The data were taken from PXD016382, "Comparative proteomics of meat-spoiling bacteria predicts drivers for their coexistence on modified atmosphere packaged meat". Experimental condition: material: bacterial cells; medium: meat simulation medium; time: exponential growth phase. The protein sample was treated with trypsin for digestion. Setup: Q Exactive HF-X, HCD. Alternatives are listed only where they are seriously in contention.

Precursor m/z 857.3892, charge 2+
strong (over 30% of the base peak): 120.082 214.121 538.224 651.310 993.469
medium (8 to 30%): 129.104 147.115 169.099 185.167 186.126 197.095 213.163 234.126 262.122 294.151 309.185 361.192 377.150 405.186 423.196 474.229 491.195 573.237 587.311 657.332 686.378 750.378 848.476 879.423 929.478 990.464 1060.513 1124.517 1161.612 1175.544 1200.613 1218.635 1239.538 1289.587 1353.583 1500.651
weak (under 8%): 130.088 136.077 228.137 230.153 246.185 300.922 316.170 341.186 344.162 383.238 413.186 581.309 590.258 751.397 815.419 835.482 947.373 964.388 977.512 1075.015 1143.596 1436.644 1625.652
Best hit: VNFNDMNEVIDEM(ox)K [confident]
Modified residues: oxidation on M13
Elemental formula: C71H112N18O27S2
Calculated mass: 1712.7386 Da
Precursor mass error: +14.7 ppm
Bond coverage: 12 of 13
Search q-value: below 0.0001
Assignments:
- 120.08: imm(F)
- 129.10: y1-H2O
- 130.09: y1-NH3
- 147.12: y1
- 185.17: int. VI-CO
- 186.13: a2
- 197.10: b2-NH3
- 213.16: int. VI
- 214.12: b2
- 230.15: y2-CH4SO
- 234.13: int. NF-CO
- 262.12: int. NF
- 294.15: y2
- 344.16: b3-NH3
- 361.19: b3
- 377.15: int. FND
- 405.19: y3-H2O
- 423.20: y3
- 474.23: y4-CH4SO
- 491.20: int. NFND
- 538.22: y4
- 573.24: b5-NH3
- 587.31: y5-CH4SO
- 590.26: b5
- 651.31: y5
- 686.38: y6-CH4SO
- 750.38: y6
- 815.42: y7-CH4SO
- 879.42: y7
- 947.37: b8-NH3
- 964.39: b8
- 993.47: y8
- 1060.51: y9-CH4SO
- 1124.52: y9
- 1175.54: y10-CH4SO
- 1239.54: y10
- 1289.59: y11-CH4SO
- 1353.58: y11
- 1500.65: y12